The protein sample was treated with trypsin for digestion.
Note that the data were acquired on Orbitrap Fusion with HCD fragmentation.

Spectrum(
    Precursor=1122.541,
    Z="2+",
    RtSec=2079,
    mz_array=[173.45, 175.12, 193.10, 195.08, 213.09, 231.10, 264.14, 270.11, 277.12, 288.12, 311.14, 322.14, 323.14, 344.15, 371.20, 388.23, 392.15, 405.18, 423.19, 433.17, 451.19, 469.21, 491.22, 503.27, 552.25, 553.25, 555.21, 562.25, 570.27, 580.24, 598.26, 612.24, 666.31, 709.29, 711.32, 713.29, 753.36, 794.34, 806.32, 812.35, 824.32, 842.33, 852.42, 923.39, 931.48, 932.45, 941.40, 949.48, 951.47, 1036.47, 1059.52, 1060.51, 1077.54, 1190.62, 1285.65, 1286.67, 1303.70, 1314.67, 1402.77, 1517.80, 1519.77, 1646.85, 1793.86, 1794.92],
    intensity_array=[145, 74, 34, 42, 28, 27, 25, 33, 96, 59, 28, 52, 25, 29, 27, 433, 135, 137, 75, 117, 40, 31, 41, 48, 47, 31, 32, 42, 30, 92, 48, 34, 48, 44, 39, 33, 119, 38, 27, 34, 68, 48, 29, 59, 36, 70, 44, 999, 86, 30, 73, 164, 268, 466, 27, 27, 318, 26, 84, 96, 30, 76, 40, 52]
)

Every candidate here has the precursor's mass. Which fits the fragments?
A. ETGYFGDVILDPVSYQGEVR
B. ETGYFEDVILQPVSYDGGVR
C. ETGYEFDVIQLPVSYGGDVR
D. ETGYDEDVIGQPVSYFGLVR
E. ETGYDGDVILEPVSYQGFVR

B; ETGYFEDVILQPVSYDGGVR. b and y ions that find a matching peak: 6 for A, 18 for B, 14 for C, 4 for D and 4 for E.

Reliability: high, 99%
Fragment annotation: 175.12 -> y1, 213.09 -> b2-H2O, 231.10 -> b2, 270.11 -> b3-H2O, 277.12 -> internal FE, 288.12 -> b3, 311.14 -> internal YF, 322.14 -> internal TGY, 344.15 -> internal EDV, 371.20 -> y4-NH3, 388.23 -> y4, 392.15 -> internal FED, 423.19 -> a4, 433.17 -> b4-H2O, 451.19 -> b4, 503.27 -> y5, 555.21 -> internal YFED, 580.24 -> b5-H2O, 598.26 -> b5, 666.31 -> y6, 709.29 -> b6-H2O, 753.36 -> y7, 824.32 -> b7-H2O, 842.33 -> b7, 852.42 -> y8, 923.39 -> b8-H2O, 931.48 -> y9-H2O, 932.45 -> y9-NH3, 941.40 -> b8, 949.48 -> y9, 1036.47 -> b9-H2O, 1059.52 -> y10-H2O, 1060.51 -> y10-NH3, 1077.54 -> y10, 1190.62 -> y11, 1286.67 -> y12-NH3, 1303.70 -> y12, 1402.77 -> y13, 1517.80 -> y14, 1646.85 -> y15